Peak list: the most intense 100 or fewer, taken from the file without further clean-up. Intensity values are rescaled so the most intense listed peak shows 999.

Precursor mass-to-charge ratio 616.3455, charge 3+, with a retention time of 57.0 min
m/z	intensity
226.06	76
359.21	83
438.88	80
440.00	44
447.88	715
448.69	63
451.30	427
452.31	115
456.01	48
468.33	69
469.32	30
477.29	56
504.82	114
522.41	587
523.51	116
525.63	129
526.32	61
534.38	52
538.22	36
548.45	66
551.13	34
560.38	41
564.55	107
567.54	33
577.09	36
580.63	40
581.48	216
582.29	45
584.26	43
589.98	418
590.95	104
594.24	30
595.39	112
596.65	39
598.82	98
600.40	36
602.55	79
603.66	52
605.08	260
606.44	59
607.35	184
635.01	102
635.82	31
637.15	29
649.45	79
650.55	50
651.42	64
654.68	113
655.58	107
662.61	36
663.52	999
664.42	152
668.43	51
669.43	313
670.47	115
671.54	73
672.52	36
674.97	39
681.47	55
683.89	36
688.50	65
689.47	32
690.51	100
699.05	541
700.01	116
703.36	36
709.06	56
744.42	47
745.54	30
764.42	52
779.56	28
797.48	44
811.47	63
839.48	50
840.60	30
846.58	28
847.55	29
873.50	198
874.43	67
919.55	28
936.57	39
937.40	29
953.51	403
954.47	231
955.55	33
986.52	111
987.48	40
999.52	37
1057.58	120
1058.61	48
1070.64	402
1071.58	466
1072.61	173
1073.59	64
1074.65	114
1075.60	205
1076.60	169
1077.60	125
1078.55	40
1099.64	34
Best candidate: (tmtpro)-YLEENPQFAK(tmtpro), 0.99
PTMs: a TMTpro tag on the N-terminus and a TMTpro tag on K10
Formula: C73[13C]14H133N15[15N]4O24
Precursor mass error: +1.3 ppm
Bonds covered: 8 of 9
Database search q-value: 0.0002
Protein match: Cone cGMP-specific 3',5'-cyclic phosphodiesterase subunit alpha' (PDE6C, P51160)
Position in protein: 12-21
Species: Homo sapiens
Residues the ladder does not order: none
Fragment ions: y5++ (447.88); y1 (451.30); y1 M+1 (452.31); b1 (468.33); b5++ (477.29); y6++ (504.82); y2 (522.41); y2 M+1 (523.51); b2 (581.48); b2 M+1 (582.29); b7++ (589.98); y3-H2O (651.42); b8++ (663.52); y3 (669.43); y3 M+1 (670.47); y9++ (690.51); b9++ (699.05); y4 (797.48); b4 (839.48); b4 M+1 (840.60); b5 (953.51); b5 M+1 (954.47)

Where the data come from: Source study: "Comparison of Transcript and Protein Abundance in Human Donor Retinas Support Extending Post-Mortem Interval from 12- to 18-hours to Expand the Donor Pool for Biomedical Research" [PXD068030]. The biological material was derived from Homo sapiens. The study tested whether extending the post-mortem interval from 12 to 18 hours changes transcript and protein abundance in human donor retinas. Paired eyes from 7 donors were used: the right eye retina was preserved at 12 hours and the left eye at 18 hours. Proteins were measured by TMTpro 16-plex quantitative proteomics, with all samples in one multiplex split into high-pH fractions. Sample conditions: material: retina (macular punch inferior to fovea); mixed in multiplex: post-mortem interval 12 h and 18 h, 7 donors; fraction: high pH fraction 27% acetonitrile. Proteolytic enzyme: trypsin. The measurements used Orbitrap Eclipse as the mass spectrometer and CID for fragmentation. Fragment tolerance: 0.5 m/z.